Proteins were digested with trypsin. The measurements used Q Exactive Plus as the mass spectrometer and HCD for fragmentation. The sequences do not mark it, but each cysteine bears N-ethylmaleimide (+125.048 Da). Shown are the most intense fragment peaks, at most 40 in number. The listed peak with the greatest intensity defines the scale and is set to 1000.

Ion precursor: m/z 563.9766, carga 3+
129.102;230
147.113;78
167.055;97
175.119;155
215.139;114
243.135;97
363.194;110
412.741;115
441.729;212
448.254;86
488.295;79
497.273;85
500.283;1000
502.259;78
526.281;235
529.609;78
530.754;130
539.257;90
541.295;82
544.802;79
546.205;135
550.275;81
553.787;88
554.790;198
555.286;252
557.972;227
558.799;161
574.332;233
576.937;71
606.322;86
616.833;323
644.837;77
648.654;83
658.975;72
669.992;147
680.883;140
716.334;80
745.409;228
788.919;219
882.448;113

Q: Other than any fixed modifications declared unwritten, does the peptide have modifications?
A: Nope.

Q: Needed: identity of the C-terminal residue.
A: Arginine [R].

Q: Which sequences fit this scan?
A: {"LSEKHRDHLATINR": 0.99}

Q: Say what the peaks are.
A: 175.119: y1 | 574.332: y5 | 412.741: y7^2 | 616.833: y10^2 | 680.883: y11^2 | 745.409: y12^2 | 497.273: y12^3 | 788.919: y13^2 | 526.281: y13^3 | 502.259: b8^2 | 558.799: b9^2 | 644.837: b11^2 | 557.972: prec-H2O^3